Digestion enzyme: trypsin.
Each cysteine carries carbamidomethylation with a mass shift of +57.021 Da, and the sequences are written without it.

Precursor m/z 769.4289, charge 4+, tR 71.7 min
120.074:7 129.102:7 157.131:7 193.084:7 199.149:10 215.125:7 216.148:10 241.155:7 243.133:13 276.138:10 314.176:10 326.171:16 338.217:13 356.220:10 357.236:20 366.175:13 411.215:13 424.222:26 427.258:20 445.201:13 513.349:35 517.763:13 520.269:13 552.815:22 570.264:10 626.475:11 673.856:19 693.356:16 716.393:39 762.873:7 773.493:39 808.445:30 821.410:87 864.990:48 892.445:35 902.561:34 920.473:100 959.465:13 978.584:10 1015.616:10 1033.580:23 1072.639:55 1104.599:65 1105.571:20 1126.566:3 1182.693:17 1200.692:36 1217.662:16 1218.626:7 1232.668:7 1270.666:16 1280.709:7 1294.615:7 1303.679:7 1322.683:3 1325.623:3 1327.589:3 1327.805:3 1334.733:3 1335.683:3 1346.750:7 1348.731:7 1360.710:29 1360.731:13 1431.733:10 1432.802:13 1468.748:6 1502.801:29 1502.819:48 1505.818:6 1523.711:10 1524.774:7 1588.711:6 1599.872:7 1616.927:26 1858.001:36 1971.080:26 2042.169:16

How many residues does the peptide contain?
Peptide length = 27 residues.

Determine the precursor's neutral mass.
M = (m/z − 1.00728) × 4 = 3073.686 Da.

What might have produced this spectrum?
VVEHVEQVLAIELLAACQGIEFLRPLK (confidence 99%)

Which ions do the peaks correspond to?
y4 513.349
y6 773.493
y7 902.561
y8 1015.616
y9 1072.639
y10 1200.692
y11 1360.731
y12^2 716.393
y13 1502.819
y14^2 808.445
y15^2 864.990
y16 1858.001
y17 1971.080
y18 2042.169
b6 693.356
b7 821.410
b7^2 411.215
b8 920.473
b9 1033.580
b10 1104.599
b10^2 552.815
b11 1217.662
b12 1346.750
b12^2 673.856
y1-H2O 129.102
y10-H2O 1182.693
internal IE 243.133
internal VEH 366.175

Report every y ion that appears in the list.
y4, y6, y7, y8, y9, y10, y11, y12, y13, y14, y15, y16, y17 and y18.

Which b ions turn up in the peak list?
b6, b7, b8, b9, b10, b11 and b12.

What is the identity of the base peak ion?
The ion at m/z 920.473 is b8, corresponding to the first 8 residues (VVEHVEQV), charge 1+.

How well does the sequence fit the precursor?
Compared with the calculated m/z (769.4322), the error amounts to -4.3 ppm.